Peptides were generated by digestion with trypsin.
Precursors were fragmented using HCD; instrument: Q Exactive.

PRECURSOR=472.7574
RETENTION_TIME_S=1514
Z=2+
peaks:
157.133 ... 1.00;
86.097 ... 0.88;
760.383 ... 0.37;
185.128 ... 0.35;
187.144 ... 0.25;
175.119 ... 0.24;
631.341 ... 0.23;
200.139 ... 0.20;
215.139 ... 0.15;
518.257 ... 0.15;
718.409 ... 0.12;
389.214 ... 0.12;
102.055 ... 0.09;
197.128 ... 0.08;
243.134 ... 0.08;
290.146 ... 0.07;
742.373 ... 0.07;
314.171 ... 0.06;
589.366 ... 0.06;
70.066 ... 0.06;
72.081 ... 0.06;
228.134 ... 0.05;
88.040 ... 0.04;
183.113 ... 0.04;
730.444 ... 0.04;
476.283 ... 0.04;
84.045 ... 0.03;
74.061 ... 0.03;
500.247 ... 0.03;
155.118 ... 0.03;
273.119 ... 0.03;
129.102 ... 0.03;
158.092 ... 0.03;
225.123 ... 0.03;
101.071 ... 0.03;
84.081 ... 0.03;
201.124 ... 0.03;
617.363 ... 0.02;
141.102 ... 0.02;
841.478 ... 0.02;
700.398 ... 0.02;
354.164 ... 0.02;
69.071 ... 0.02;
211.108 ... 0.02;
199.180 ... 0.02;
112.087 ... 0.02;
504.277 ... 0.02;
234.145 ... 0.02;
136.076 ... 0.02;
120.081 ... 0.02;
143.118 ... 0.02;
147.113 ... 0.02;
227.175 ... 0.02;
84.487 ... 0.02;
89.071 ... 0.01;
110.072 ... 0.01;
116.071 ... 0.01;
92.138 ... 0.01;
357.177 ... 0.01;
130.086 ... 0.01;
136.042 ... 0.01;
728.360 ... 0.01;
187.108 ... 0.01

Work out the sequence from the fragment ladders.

From precursor m/z 472.7574 and charge 2+, the neutral mass comes to 943.500 Da.

y ions, from the C-terminus, starting at water plus a proton (19.018):
y1 175.119: +156.101 = R
y2 290.146: +115.027 = maybe D
y3 389.214: +99.068 = V
y4 518.257: +129.043 = E
y5 631.341: +113.084 = L/I
y6 760.383: +129.042 = E
MH+ minus the last y ion: 184.12 = a gap, perhaps A + L/I

b series (read from the N-terminus; start 1.007, a proton):
b2 185.128: +184.121 = a gap, perhaps A + L/I
b3 314.171: +129.043 = E

From these steps alone: [184.121 Da]ELEV[115.027 Da]R. L stands for leucine or isoleucine, which have the same mass.

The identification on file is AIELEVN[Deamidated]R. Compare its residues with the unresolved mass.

- AI: calculated 184.121, observed 184.121
- N[Deamidated]: calculated 115.027, observed 115.027
The peptide's calculated mass is 943.497 Da.

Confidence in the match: confident
Peak assignments: immonium V (72.081), immonium E-H2O (84.045), immonium L/I (86.097), immonium E (102.055), immonium R-NH3 (112.087), a2+ (157.133), y1-NH3+ (158.092), y1+ (175.119), b2+ (185.128), internal IE-CO (215.139), internal IE-H2O (225.123), internal IE (243.134), y2-NH3+ (273.119), y2+ (290.146), b3+ (314.171), y3+ (389.214), y4-H2O+ (500.247), y4+ (518.257), y5+ (631.341), y6-H2O+ (742.373), y6+ (760.383)